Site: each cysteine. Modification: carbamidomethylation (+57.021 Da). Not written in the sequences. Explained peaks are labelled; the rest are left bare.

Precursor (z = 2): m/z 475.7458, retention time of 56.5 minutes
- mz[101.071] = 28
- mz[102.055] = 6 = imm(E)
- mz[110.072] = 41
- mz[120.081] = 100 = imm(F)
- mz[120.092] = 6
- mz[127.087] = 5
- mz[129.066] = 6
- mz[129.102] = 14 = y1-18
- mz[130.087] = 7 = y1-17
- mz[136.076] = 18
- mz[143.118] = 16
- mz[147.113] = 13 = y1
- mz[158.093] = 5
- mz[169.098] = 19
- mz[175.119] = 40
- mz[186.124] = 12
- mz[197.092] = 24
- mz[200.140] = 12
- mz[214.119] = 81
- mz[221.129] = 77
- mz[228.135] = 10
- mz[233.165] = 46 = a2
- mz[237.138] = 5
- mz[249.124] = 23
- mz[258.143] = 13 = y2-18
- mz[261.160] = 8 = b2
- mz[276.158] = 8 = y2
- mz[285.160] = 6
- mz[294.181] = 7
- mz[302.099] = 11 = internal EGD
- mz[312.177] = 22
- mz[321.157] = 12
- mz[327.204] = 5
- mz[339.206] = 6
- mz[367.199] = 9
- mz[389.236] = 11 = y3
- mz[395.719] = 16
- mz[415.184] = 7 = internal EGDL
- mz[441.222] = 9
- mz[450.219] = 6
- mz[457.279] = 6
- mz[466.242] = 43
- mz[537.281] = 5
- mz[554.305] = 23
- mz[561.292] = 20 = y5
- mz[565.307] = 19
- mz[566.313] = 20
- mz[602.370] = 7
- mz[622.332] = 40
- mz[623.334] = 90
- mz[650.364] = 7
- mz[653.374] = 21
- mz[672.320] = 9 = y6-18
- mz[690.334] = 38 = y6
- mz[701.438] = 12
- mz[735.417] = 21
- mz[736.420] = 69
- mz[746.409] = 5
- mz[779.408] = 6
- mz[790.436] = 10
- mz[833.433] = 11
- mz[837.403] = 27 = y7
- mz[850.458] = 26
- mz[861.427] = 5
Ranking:
  LFEGDLEK, probability 0.99
Elemental formula: C43H67N9O15 | Calculated mass: 949.4757 Da | Precursor error: +1.5 ppm | Explained intensity: 26% | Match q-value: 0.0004 | Precursor neutral mass: 949.477 Da
Probable second peptide in the scan: TFQQDQDTFHVIEHR (4+, m/z 475.98): 175.119 -> y1, 249.124 -> b2, 312.177 -> y2, 441.222 -> y3, 554.305 -> y4, 653.374 -> y5, 790.436 -> y6

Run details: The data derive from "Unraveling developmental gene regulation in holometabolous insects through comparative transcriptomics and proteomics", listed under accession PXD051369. Sample origin: Bombyx mori. Experimental condition: material: whole animal; time: pupa, day 3 post-pupation; stage: pupa. The proteins underwent trypsin digestion. Instrument: Orbitrap Exploris 480; fragmentation: HCD.